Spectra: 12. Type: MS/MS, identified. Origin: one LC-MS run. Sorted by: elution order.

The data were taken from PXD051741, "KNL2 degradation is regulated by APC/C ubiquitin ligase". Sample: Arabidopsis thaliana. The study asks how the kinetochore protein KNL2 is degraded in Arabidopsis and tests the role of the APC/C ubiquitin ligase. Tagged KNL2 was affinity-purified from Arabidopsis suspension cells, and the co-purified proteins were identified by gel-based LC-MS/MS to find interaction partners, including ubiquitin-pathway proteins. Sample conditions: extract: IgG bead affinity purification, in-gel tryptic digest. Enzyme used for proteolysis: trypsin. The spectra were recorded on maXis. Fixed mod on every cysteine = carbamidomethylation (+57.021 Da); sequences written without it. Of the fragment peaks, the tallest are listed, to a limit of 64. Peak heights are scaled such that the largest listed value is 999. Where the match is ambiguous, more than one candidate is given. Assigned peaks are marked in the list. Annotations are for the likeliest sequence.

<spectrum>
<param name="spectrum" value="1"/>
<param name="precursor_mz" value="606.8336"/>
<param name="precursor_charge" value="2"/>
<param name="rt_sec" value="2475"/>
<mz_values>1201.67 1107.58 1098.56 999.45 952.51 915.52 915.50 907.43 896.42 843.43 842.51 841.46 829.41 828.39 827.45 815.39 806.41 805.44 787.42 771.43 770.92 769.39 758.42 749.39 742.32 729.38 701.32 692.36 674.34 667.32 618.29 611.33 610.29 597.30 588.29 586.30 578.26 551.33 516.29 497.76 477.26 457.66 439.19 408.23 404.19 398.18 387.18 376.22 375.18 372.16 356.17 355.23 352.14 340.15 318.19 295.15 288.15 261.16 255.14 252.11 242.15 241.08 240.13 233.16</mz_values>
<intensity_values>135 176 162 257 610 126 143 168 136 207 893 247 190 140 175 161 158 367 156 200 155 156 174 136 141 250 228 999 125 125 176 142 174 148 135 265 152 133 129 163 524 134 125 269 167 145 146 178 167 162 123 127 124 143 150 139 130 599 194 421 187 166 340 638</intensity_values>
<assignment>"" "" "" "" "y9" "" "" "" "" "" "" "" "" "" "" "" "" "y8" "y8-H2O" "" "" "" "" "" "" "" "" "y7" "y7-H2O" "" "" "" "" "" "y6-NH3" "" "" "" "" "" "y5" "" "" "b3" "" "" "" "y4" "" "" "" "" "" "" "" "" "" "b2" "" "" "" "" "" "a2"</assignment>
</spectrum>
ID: IFFISQTGTAK [0.98]
Cleavages seen: 5 of 10

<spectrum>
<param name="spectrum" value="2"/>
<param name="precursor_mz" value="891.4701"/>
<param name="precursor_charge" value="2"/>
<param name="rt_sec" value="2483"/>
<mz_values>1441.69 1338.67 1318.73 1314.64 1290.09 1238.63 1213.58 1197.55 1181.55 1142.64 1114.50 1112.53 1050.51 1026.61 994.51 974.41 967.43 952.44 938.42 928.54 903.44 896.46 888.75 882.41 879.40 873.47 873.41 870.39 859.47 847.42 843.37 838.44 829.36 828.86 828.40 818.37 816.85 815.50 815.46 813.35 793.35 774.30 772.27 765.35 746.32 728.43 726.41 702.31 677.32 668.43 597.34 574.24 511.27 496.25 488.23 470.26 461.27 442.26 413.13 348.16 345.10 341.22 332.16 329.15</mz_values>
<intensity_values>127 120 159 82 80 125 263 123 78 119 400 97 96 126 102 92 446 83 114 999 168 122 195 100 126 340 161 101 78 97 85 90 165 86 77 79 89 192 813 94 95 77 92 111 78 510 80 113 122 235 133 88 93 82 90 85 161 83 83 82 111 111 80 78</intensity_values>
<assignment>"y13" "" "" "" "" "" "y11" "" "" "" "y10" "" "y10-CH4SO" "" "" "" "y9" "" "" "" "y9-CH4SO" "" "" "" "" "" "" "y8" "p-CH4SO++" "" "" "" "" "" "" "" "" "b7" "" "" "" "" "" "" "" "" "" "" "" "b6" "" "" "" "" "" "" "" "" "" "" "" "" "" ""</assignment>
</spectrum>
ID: LKVEVVFPVSSDSM(+15.99)TK [0.90]
Cleavages seen: 5 of 15

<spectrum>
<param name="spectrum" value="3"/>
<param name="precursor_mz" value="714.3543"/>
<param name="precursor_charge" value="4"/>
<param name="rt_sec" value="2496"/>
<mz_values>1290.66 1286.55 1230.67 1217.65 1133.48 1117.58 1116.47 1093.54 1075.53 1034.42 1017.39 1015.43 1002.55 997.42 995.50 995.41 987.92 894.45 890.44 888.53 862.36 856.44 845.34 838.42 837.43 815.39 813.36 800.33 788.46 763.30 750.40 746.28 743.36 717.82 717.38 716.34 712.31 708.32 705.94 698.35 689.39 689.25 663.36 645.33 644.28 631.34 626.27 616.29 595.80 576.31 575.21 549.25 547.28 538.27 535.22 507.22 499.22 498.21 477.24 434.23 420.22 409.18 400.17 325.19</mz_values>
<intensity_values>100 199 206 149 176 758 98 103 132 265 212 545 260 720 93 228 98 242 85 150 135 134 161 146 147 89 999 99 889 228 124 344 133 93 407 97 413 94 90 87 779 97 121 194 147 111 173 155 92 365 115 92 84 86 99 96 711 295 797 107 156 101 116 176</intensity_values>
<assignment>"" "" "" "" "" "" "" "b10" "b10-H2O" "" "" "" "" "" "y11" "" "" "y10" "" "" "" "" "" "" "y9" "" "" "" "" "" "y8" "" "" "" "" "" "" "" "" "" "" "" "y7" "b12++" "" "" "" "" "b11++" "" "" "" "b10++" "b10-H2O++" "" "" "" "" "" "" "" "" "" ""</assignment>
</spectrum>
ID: LFAIHHDSATPVPINMDTGSSSSGITAK [0.90]
Cleavages seen: 8 of 27

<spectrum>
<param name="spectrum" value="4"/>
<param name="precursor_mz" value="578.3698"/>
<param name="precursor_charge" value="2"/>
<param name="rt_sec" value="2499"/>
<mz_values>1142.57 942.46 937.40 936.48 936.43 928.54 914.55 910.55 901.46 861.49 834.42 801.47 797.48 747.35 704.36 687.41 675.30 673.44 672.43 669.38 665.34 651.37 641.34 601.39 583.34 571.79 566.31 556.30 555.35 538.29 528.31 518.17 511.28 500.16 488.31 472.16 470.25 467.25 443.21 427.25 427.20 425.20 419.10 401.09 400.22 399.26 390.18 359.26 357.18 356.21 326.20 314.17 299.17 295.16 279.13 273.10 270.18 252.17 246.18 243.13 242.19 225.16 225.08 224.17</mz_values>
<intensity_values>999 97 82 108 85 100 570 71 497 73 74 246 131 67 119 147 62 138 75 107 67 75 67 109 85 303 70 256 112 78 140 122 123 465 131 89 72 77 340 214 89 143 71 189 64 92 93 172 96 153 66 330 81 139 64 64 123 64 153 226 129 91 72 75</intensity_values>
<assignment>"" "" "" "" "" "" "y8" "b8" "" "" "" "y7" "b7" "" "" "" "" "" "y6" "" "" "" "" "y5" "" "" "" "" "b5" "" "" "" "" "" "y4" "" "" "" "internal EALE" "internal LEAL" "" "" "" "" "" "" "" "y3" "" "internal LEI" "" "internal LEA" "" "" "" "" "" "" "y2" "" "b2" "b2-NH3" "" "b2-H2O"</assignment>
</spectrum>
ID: LKLEALEIVK [0.99]
Cleavages seen: 7 of 9

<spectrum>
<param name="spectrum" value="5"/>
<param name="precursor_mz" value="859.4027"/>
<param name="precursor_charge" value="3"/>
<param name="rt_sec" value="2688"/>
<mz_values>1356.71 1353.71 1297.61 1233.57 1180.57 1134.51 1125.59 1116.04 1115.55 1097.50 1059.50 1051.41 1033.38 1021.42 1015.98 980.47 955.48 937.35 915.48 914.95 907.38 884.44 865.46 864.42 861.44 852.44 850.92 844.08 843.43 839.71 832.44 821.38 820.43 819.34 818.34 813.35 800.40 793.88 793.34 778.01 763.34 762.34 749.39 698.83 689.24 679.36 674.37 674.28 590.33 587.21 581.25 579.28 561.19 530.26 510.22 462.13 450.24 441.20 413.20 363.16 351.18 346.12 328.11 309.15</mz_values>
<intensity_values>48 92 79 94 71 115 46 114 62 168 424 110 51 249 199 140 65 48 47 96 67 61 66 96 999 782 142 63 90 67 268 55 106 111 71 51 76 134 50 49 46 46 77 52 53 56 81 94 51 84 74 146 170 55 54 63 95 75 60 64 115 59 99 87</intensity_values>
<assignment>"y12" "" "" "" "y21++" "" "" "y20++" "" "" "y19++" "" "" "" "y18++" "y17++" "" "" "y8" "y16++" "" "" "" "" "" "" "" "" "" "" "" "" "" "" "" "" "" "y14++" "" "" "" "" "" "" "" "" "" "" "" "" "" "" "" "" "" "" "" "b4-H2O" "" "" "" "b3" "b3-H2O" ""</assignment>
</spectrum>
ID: ESEISAMEIDDPKSESSDQILPR [0.90]
Cleavages seen: 9 of 22; Organism: Arabidopsis thaliana

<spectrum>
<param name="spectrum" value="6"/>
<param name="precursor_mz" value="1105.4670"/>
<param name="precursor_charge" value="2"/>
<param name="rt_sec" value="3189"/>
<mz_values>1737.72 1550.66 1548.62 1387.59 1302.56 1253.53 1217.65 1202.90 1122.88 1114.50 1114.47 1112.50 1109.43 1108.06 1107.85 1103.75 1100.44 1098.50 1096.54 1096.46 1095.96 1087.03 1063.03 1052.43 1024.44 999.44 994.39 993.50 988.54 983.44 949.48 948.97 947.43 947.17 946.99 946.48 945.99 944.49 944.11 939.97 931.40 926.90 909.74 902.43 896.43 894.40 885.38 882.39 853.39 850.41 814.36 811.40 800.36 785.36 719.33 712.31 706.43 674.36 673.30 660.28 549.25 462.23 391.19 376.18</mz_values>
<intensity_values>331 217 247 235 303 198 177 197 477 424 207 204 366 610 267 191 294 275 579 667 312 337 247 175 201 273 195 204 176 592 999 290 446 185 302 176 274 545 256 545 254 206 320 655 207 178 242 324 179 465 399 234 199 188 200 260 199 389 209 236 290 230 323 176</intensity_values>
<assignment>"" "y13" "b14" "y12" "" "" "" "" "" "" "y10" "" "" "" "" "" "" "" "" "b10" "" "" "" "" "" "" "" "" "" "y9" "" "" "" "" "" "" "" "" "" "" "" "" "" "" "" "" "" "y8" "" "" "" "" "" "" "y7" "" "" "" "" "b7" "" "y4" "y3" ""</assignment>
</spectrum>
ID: SDGTIGEYSWMTYGEAASER [0.90]
Cleavages seen: 9 of 19

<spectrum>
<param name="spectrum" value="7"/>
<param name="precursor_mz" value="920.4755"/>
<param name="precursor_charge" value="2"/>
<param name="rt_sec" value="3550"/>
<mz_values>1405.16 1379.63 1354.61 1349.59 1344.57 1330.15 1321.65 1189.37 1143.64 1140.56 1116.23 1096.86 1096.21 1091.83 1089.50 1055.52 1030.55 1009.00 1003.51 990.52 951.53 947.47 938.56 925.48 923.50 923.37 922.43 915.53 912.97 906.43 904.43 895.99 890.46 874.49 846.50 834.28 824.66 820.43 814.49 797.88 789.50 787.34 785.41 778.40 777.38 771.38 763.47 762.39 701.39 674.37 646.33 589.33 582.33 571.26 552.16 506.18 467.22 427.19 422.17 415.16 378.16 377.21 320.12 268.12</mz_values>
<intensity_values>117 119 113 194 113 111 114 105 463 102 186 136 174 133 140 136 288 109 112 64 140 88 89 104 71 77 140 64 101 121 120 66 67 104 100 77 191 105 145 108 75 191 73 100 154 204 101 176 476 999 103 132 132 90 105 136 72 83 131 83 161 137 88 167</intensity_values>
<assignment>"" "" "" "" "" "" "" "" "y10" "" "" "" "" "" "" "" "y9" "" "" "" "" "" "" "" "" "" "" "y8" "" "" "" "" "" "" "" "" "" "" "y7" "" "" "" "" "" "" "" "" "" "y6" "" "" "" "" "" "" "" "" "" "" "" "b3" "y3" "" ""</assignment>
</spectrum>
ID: TEFYGVLDTLPQVTTR [0.90]
Cleavages seen: 7 of 15

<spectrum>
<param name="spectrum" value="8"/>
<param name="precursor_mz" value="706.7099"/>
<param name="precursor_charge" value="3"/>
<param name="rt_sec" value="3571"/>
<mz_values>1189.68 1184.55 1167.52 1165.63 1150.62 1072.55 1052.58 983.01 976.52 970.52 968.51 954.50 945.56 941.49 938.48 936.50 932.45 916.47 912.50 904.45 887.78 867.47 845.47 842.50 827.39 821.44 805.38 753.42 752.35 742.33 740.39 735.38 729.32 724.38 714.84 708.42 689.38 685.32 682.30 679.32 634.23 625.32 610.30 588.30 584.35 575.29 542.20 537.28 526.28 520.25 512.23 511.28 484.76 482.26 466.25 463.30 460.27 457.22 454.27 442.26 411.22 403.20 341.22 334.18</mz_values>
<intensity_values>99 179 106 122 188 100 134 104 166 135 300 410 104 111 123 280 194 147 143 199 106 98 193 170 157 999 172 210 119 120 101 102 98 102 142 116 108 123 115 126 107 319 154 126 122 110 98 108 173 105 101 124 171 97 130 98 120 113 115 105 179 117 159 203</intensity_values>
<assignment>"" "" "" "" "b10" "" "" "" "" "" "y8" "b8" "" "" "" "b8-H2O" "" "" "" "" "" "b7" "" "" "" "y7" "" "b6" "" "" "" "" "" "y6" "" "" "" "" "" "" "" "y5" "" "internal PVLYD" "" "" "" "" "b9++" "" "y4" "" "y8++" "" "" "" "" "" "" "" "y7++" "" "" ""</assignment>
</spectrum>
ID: FLHIIENSPVFPVLYDSK [0.99]
Cleavages seen: 9 of 17

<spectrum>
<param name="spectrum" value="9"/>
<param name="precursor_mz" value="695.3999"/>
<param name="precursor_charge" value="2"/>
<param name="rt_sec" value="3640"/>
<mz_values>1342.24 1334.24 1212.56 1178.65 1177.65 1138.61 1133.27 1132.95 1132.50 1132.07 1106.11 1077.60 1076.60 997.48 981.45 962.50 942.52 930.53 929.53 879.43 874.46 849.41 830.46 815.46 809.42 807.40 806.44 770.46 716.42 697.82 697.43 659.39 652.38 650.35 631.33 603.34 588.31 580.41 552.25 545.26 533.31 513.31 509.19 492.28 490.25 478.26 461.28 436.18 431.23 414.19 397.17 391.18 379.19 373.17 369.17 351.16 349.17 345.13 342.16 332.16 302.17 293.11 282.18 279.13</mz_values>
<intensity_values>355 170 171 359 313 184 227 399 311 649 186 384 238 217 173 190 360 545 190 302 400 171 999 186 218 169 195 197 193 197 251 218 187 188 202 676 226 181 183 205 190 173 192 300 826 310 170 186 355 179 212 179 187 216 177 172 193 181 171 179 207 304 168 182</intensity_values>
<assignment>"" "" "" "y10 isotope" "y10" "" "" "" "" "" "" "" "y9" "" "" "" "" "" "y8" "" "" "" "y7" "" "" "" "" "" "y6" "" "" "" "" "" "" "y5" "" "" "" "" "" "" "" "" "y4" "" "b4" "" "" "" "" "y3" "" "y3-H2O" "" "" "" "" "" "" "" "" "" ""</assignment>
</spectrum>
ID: LVTFVNLIVDEK [0.99]
Cleavages seen: 8 of 11; Organism: Arabidopsis thaliana

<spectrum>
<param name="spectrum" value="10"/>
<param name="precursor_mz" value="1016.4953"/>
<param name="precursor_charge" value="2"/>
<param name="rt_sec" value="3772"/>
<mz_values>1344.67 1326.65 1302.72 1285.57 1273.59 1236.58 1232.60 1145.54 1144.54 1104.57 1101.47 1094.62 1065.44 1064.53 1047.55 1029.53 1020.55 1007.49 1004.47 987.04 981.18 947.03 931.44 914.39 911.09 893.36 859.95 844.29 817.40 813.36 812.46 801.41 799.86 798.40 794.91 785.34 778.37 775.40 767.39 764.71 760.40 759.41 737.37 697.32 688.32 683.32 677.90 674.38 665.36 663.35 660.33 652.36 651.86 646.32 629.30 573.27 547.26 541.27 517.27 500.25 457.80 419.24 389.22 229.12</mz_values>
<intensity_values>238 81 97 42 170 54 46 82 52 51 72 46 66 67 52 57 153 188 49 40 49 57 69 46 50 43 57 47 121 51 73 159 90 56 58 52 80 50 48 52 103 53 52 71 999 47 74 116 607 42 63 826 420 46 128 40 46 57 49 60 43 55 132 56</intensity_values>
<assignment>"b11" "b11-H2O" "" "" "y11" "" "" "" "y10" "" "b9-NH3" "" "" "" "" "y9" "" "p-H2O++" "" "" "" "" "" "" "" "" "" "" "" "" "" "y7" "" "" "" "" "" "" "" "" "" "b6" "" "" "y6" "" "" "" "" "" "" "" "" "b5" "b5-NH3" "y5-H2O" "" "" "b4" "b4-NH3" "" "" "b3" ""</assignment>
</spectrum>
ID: QFIQELEDDILPSEAER [0.99]
Cleavages seen: 8 of 16

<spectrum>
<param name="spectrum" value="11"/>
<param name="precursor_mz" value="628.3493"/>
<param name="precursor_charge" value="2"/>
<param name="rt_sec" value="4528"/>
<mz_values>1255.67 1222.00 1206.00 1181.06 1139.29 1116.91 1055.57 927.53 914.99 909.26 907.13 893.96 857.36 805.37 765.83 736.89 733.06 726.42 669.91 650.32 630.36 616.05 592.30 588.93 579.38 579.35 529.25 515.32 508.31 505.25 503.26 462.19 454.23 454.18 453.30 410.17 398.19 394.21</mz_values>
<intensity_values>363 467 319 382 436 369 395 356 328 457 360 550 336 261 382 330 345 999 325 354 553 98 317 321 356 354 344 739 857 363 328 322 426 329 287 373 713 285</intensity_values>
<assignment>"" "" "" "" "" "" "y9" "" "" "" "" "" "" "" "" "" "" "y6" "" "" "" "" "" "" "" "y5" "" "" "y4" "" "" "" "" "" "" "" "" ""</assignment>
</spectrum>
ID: SLESLFATLFK [0.90]
Cleavages seen: 4 of 10

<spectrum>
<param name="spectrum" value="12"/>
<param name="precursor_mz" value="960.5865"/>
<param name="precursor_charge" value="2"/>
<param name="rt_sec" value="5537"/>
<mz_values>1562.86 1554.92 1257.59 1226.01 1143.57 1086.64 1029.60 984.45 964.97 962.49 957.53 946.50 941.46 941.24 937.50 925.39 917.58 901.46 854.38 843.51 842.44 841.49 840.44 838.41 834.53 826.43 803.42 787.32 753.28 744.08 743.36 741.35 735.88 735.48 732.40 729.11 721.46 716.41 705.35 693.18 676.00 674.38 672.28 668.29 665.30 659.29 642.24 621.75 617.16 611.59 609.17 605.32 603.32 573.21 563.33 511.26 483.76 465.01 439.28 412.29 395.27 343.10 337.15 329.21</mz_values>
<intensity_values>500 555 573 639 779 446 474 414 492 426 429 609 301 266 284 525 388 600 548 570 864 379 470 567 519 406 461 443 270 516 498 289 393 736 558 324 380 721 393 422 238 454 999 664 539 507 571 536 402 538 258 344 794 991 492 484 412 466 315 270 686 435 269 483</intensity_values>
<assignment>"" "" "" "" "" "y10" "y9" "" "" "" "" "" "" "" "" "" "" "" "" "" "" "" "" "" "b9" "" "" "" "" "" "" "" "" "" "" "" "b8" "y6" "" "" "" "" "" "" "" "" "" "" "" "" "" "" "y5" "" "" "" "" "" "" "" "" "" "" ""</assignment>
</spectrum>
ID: GVPAIIAVLGSILLPYPAR [0.90]
Cleavages seen: 5 of 18; Organism: Arabidopsis thaliana